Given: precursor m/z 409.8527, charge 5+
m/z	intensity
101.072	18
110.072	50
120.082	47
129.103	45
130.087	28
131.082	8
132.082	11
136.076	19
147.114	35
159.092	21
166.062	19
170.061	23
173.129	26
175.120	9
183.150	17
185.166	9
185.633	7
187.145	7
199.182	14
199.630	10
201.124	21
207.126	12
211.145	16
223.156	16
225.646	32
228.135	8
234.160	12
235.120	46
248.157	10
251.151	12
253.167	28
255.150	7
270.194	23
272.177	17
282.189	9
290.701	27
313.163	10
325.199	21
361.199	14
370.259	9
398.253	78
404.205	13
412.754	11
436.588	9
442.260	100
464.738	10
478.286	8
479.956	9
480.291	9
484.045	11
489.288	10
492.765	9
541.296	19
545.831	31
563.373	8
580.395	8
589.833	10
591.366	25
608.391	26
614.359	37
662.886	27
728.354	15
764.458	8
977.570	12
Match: IRQPLLPHINVHRPVQK, probability 99%
Modifications: none
Precursor mass error: +4.9 ppm
Protein match: FHF complex subunit HOOK interacting protein 2A (FHIP2A, Q5W0V3)
Observed mass: 2044.227 Da
Stretches of unproven order: I1-R2, N10-V11, H12-Q16
Ions assigned: immonium Q 101.072 | immonium H 110.072 | y1-H2O 129.103 | y1-NH3 130.087 | y1 147.114 | internal-PL-CO 183.150 | b3^2 199.630 | internal-PH-CO 207.126 | internal-PL 211.145 | internal-HI-CO 223.156 | internal-IN 228.135 | internal-PH 235.120 | b4^2 248.157 | internal-HI 251.151 | b2-NH3 253.167 | b2 270.194 | a3 370.259 | b3 398.253 | y11^3 442.260 | y12^3 479.956 | y12^3 isotope 480.291 | y8^2 489.288 | y9^2 545.831 | a5 580.395 | b5-NH3 591.366 | b5 608.391 | y10^2 614.359 | y11^2 662.886 | y6 764.458 | y8 977.570

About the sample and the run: Organism(s): Homo sapiens. Recorded for this sample: material: cell line; clinical group: cervical cancer; strain: ME180C13. Digestion was done with trypsin. Method used for fragmentation: HCD.